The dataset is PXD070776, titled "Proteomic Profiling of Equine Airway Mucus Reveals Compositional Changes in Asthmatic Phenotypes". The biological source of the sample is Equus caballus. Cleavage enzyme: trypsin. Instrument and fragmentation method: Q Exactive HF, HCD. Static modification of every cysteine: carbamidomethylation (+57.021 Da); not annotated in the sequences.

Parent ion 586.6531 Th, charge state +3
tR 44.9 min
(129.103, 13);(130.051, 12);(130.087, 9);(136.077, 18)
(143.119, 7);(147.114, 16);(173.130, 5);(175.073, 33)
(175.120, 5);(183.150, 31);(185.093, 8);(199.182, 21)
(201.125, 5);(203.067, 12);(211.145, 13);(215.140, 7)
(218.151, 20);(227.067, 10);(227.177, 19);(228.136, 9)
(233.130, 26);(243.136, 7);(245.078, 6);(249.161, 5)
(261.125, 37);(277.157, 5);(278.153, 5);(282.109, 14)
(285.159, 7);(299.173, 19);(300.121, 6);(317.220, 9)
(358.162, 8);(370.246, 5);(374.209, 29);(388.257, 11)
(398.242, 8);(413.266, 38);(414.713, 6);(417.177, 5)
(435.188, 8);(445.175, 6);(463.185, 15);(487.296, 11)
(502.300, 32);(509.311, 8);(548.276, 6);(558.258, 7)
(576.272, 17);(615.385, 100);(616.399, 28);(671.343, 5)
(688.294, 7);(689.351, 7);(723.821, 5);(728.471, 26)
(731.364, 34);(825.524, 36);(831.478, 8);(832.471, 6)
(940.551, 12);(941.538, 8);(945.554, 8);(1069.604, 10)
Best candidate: DSPYLLEDPILNAVAK
Probability correct: 99%
Elemental formula: C80H128N18O26; Calculated mass: 1756.9247 Da; Precursor mass error: +7.2 ppm; Residues the ladder does not order: D1-S2
Peak labels:
y1-H2O	129.103
y1-NH3	130.087
Imm-Y	136.077
y1	147.114
a2	175.073
int. PI-CO	183.150
int. SP	185.093
int. LL-CO	199.182
y2-NH3	201.125
b2	203.067
int. PI	211.145
int. LE-CO	215.140
y2	218.151
int. ED-H2O	227.067
int. LL	227.177
int. LN	228.136
int. PY-CO	233.130
int. LE	243.136
int. ED	245.078
int. YL-CO	249.161
int. PY	261.125
int. YL	277.157
b3-H2O	282.109
int. NAV	285.159
int. LNA	299.173
b3	300.121
y3	317.220
int. LED	358.162
y4-H2O	370.246
int. PYL	374.209
y4	388.257
int. LNAV	398.242
y8++	413.266
a4	435.188
b4-H2O	445.175
b4	463.185
int. PYLL	487.296
y5	502.300
int. PILNA	509.311
a5	548.276
b5-H2O	558.258
b5	576.272
y6	615.385
b6-H2O	671.343
b6	689.351
y7	728.471
int. PYLLED	731.364
y8	825.524
y9	940.551
y10	1069.604